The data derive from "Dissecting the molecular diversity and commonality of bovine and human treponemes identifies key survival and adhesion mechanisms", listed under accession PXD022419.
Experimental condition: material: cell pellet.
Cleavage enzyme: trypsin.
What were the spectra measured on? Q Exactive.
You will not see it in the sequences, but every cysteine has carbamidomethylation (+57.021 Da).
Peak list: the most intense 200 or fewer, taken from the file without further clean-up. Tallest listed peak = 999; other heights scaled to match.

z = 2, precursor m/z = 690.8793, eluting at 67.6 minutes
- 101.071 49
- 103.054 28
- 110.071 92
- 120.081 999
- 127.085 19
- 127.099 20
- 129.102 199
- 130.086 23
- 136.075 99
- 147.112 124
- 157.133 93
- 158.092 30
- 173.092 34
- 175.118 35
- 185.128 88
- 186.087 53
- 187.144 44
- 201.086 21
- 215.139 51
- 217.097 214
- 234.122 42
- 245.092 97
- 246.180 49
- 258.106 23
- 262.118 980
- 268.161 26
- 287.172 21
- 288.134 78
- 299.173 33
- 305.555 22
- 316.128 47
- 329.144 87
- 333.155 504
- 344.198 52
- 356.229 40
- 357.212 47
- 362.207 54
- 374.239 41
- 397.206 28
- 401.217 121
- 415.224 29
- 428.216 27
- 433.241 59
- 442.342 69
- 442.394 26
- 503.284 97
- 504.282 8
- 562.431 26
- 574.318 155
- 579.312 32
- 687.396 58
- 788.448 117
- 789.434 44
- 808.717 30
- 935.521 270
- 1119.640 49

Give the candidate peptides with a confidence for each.
FNAIFTLAEQVK
Posterior probability: 99%

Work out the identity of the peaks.
immonium Q (101.071), immonium F (120.081), y1-H2O (129.102), y1-NH3 (130.086), y1 (147.112), int AI-CO (157.133), int NA-CO (158.092), int AE-CO (173.092), int AI (185.128), int NA (186.087), int TL-CO (187.144), int AE (201.086), int TL (215.139), a2 (234.122), b2-NH3 (245.092), y2 (246.180), int EQ (258.106), b2 (262.118), int NAI (299.173), b3-NH3 (316.128), int AEQ (329.144), b3 (333.155), int IFT-H2O (344.198), y3-H2O (356.229), y3-NH3 (357.212), int IFT (362.207), y3 (374.239), int AEQV (428.216), int AIFT (433.241), y4 (503.284), y4 isotope (504.282), y5 (574.318), y6 (687.396), y7 (788.448), b7-H2O (789.434), y8 (935.521), y10 (1119.640)

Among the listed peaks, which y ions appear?
y1, y2, y3, y4, y5, y6, y7, y8 and y10.

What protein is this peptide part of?
Methyl-accepting chemotaxis protein (HMPREF9195_00679, A0AA87NMT4, Treponema medium), residues 585 to 596 (shared; other genes: 1).

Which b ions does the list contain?
b2 and b3.